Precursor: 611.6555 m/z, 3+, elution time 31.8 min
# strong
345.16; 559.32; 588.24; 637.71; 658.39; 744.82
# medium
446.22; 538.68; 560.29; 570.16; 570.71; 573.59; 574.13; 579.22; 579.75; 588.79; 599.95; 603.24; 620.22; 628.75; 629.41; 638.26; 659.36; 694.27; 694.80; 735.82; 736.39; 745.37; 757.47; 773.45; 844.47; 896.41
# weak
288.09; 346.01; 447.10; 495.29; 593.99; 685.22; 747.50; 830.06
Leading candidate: NPQDKDGSFSVVITGLR
Confidence in the match: very high
Runners-up: none
Precursor mass error: +1.0 ppm
Intensity explained: 68%
Bonds covered: 9 of 16
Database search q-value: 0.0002
From protein: Polymeric immunoglobulin receptor (PIGR, P01833)
Protein positions: 300-316
Precursor neutral mass: 1831.945 Da
Termini: one end was not made by the enzyme
What each peak is:
658.39  y6
559.32  y5
588.24  b11^2
345.16  y3
637.71  b12^2
744.82  b14^2
446.22  y4
579.22  b11-H2O^2
694.27  b13^2
659.36  y6 13C
735.82  b14-H2O^2
628.75  b12-H2O^2
538.68  b10^2
560.29  y5 13C
844.47  y8
773.45  b15^2
757.47  y7
830.06  b16^2
495.29  b9^2
288.09  y2
747.50  y14^2
447.10  y4 13C

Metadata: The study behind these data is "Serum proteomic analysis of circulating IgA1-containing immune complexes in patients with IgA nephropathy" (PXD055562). Sample source (organism): Homo sapiens. The study asks which serum proteins travel with IgA1 in circulating immune complexes in IgA nephropathy. Serum IgA1 from patients and healthy controls was purified and separated by size exclusion chromatography into three molecular forms: immune complexes, polymeric IgA1 and monomeric IgA1. Each form was proteolytically digested and its proteome profiled by LC-MS. Protein cleavage by trypsin. Acquisition instrument: LTQ Orbitrap Velos. Fragment masses are of low resolution, good to about 0.5 m/z.